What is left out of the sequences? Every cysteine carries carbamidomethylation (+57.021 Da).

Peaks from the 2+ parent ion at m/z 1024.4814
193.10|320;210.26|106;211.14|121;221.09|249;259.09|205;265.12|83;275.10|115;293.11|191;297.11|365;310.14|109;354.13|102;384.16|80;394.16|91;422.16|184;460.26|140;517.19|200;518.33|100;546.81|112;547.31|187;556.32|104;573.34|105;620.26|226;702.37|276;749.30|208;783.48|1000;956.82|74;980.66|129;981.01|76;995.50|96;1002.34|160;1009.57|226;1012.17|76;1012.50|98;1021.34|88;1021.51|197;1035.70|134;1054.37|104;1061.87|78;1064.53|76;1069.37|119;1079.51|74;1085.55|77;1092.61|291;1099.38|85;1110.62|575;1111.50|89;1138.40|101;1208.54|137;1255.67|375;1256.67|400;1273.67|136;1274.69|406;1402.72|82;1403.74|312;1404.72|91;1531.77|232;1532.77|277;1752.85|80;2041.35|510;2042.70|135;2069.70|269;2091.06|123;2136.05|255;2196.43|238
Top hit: IPLPPPPAPETYEEYGYD
Probability correct: 0.99
Elemental formula: C97H134N18O31
Precursor error: +1.0 ppm
From protein: KH domain-containing, RNA-binding, signal transduction-associated protein 1 (KHDRBS1, Q07666)
Location: 355-372
Protein's organism: Homo sapiens
Fragment assignments: 211.14 = b2, 297.11 = y2, 354.13 = y3, 384.16 = int YGY, 394.16 = int ETY, 422.16 = int YEE, 460.26 = int PPPPA, 517.19 = y4, 518.33 = b5, 620.26 = int PETYE, 749.30 = int PETYEE, 783.48 = b8, 1009.57 = b10, 1092.61 = b11-H2O, 1110.62 = b11, 1255.67 = b12-H2O, 1256.67 = b12-H2O iso1, 1273.67 = b12, 1402.72 = b13, 1531.77 = b14, 1532.77 = b14 iso1

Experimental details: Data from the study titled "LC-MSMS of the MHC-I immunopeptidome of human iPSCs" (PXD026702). Derived from Homo sapiens. Data were acquired on peptides that had not been treated with a protease. Instrument: Q Exactive HF.